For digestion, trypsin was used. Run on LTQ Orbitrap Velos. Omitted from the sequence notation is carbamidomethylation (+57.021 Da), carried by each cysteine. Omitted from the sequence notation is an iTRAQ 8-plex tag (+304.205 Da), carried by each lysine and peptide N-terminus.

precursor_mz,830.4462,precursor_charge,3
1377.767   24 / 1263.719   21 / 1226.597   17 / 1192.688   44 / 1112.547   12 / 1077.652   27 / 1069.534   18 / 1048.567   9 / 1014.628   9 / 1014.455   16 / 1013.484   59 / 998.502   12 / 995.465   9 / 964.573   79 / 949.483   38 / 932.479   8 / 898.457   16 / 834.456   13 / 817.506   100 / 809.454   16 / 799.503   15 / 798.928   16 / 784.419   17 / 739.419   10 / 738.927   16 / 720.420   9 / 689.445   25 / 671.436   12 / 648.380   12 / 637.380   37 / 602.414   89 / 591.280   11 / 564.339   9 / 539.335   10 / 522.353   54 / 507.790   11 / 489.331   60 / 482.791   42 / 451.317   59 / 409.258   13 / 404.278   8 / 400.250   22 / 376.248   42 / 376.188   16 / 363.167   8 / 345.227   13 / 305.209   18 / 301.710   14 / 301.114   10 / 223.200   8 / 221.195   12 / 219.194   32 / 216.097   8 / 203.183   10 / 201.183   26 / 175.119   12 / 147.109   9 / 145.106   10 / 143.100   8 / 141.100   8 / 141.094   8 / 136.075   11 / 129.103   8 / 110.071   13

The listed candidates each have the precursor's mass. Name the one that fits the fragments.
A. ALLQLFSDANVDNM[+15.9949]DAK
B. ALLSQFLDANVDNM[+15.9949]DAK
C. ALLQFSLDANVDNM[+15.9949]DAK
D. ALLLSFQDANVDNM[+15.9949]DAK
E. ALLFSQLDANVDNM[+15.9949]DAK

The answer is B. Matched fragment ions of the b and y series: 15 for A, 18 for B, 16 for C, 15 for D and 16 for E.

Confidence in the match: 99%
Assigned peaks:
ion	m/z
b_5	817.506
b_3	602.414
b_6	964.573
b_2	489.331
y_6	1013.484
y_1	451.317
y_2	522.353
b_8	1192.688
b_1	376.248
y_6-CH4SO	949.483
y_3	637.380
b_7	1077.652
b_4	689.445
b_10	1377.767
b_9	1263.719
cleaved tag	305.209
y_4	784.419
y_8	1226.597
y_5	898.457
int. FLD	376.188
b_5-H2O	799.503
y_5-CH4SO	834.456
b_4-H2O	671.436
y_7	1112.547
int. DAN	301.114
y_4-CH4SO	720.420
y_6-H2O	995.465
int. SQ	216.097
int. SQF	363.167